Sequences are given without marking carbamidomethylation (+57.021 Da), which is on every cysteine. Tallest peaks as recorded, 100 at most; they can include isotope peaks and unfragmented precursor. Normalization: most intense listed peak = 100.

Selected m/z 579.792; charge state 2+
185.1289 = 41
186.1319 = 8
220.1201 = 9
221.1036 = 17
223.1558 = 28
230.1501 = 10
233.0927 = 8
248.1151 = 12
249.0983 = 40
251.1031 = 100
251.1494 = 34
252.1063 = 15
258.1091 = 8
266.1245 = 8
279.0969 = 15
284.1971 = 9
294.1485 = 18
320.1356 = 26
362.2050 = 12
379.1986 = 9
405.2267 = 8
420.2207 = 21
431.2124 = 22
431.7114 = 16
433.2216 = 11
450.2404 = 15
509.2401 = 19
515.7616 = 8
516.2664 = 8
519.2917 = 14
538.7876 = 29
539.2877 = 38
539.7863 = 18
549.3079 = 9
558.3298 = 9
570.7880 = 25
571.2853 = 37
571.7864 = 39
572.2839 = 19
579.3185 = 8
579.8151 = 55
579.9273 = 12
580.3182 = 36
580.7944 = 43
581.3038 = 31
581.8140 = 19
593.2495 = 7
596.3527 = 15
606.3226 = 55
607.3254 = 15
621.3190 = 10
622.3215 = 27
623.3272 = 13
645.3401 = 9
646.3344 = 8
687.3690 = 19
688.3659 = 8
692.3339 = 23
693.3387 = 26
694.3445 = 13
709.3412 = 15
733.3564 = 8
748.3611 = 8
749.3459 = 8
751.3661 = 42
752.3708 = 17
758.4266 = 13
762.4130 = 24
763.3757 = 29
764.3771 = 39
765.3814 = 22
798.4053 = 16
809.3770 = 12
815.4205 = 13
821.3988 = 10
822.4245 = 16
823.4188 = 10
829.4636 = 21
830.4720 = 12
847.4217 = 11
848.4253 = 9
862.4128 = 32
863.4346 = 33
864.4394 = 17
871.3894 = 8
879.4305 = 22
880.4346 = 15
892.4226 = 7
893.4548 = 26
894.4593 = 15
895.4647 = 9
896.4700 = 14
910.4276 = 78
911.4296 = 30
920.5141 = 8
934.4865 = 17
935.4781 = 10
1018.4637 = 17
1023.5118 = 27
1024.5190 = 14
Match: QHALCVGVM(ox)K - almost certain
Modifications: oxidation on M9
Chemical formula: C48H83N15O14S2
Explained intensity: 23%
Backbone bonds with an ion: 7 of 9
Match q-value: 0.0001
Measured neutral mass: 1157.569 Da
Stretches of unproven order: G7-V8, M9-K10
Fragment annotation: y2 (294.15); y5 (549.31); y7 (822.42); y8 (893.45); y9++ (515.76); b2 (266.12); b4 (450.24); b6 (709.34); b8++ (433.22); y2-CH4SO (230.15); y6-CH4SO (645.34); y7-CH4SO (758.43); y8-CH4SO (829.46); b2-H2O (248.12); b2-NH3 (249.10); b3-NH3 (320.14); b5-NH3 (593.25); b7-H2O (748.36); b7-NH3 (749.35); b8-H2O (847.42); parent-H2O++ (570.79); parent-NH3++ (571.29); y9++ M+1 (516.27); parent-NH3++ M+1 (571.79); parent-NH3++ M+2 (572.28); y8-CH4SO M+1 (830.47); b8-H2O M+1 (848.43); y8 M+1 (894.46); y8 M+2 (895.46)

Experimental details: The sample was sourced from Homo sapiens. The sample: health: colorectal cancer. Cleaved with trypsin. Mass spectrometer: Q Exactive. Fragmentation method: HCD.